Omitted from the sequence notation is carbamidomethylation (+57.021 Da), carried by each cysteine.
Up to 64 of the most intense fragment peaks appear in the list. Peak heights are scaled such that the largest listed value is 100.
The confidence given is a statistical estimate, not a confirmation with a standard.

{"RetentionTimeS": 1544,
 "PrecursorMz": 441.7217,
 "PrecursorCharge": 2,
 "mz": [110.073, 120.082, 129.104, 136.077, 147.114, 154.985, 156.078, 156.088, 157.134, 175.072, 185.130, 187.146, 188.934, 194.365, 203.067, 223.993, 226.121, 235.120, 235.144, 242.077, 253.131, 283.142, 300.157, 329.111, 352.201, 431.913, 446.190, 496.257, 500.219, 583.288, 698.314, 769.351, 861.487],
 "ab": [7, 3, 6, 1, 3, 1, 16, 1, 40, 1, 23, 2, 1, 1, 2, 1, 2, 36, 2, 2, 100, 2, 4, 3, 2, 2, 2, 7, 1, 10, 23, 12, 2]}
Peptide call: LADSGSVPH
ID confidence: 99%
Theoretical neutral mass: 881.4243 Da | Intensity explained: 89% | Protein: Junctional sarcoplasmic reticulum protein 1 (JSRP1, Q96MG2) | Position in protein: 41-49 | Taxon: Homo sapiens | Measured neutral mass: 881.429 Da | Order taken from the database: G5-S6
Explained peaks:
imm. H 110.073
y1 156.078
a2 157.134
internal-DS-CO 175.072
b2 185.130
internal-DS 203.067
y2-H2O 235.120
y2 253.131
y6-H2O(2+) 283.142
b3 300.157
y3 352.201
y5 496.257
y6 583.288
y7 698.314
y8 769.351

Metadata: In terms of species, the sample is from Homo sapiens. Method used for fragmentation: HCD.